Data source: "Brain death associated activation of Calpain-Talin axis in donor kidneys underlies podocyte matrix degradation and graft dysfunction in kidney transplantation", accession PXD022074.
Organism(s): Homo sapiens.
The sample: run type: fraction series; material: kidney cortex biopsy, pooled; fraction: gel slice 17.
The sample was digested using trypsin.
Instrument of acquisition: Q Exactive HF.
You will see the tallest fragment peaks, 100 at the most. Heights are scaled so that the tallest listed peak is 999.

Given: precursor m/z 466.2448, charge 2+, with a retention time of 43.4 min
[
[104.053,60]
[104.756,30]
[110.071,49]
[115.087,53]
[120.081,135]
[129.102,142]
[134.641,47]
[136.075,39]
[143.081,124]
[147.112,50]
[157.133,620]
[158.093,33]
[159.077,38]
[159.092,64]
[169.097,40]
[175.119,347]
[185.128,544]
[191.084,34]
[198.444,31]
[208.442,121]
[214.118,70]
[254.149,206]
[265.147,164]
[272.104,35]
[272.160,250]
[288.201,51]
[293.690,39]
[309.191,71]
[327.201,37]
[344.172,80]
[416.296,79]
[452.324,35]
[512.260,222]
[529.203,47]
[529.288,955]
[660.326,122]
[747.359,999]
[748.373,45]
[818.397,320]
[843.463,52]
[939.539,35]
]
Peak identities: 104.053 (imm M), 157.133 (a2), 158.093 (y1-NH3), 159.077 (AS internal), 159.092 (imm W), 169.097 (PA internal), 175.119 (y1), 185.128 (b2), 254.149 (b3-H2O), 265.147 (y4(2+)), 272.160 (b3), 344.172 (y2-NH3), 512.260 (y4-NH3), 529.288 (y4), 660.326 (y5), 747.359 (y6), 818.397 (y7)
Peptide: LASMPAWR, 99%
Precursor mass error: +0.5 ppm; Bond coverage: 5 of 7; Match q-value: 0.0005; Protein: Espin (ESPN, B1AK53); Species: Homo sapiens; Measured neutral mass: 930.475 Da; Stretches of unproven order: P5-W7